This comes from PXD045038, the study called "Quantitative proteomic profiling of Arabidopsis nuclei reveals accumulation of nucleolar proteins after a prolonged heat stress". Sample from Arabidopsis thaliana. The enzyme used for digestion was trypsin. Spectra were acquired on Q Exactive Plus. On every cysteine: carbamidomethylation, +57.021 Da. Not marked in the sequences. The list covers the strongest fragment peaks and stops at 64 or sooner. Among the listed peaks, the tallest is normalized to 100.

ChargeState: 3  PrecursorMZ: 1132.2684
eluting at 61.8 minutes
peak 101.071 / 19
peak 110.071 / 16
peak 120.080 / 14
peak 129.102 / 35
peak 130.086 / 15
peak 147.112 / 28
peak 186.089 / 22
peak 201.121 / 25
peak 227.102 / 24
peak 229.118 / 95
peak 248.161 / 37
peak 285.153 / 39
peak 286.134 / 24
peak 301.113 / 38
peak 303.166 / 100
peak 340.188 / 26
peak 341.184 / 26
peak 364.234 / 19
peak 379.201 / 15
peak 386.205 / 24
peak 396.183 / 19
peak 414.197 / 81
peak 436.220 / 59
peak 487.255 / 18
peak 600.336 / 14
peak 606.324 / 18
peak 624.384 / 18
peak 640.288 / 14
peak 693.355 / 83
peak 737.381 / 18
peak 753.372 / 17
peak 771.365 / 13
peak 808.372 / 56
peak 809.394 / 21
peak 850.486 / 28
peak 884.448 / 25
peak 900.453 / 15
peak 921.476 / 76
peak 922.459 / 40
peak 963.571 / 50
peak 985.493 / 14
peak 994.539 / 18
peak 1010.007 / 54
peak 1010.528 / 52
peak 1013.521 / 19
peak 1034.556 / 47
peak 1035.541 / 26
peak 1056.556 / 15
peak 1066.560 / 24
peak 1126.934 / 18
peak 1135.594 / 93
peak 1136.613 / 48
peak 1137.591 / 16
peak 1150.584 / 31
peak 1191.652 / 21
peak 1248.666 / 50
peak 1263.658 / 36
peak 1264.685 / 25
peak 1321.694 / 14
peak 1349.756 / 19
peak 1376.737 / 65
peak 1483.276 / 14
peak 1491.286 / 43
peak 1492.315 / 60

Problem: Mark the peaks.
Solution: y(1) +K = 147.112, y(2) +T = 248.161, y(3) +M = 379.201, y(4) +G = 436.220, y(6) +GI = 606.324, y(7) +S = 693.355, y(8) +D = 808.372, y(9) +I = 921.476, y(10) +I = 1034.556, y(11) +T = 1135.594, y(12) +L = 1248.666, y(13) +T = 1349.756, y(19)²⁺ = 1010.007, y(20)²⁺ +I = 1066.560, y(22)²⁺ +HI = 1191.652, y(24)²⁺ +FI = 1321.694, y(27)²⁺ +PEL = 1491.286, b(2) +LD = 229.118, b(3) +G = 286.134, b(4) +Q = 414.197, b(6) +PE = 640.288, b(7) +L = 753.372, b(8) +F = 900.453, b(9) +I = 1013.521, b(10) +H = 1150.584, b(11) +I = 1263.658, b(12) +I = 1376.737, y(1)-H2O = 129.102, y(1)-NH3 = 130.086, b(4)-H2O = 396.183, a(2) = 201.121, internal-PE = 227.102, internal-DGQ = 301.113, internal-IHI = 364.234, internal-PELF = 487.255, internal-PELFI = 600.336, Imm-Q = 101.071, Imm-H = 110.071, Imm-F = 120.080

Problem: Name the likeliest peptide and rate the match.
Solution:
1. LDGQPELFIHIIPDKTNNTLTIIDSGIGMTK, 99%

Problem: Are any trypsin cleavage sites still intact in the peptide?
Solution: 1, C-terminal to K15.

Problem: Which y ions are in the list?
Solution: y1, y2, y3, y4, y6, y7, y8, y9, y10, y11, y12, y13, y19, y20, y22, y24 and y27.

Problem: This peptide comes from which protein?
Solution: Heat shock protein 90-2 (HSP90-2, P55737), residues 57 to 87 (other genes whose proteins hold it: 9).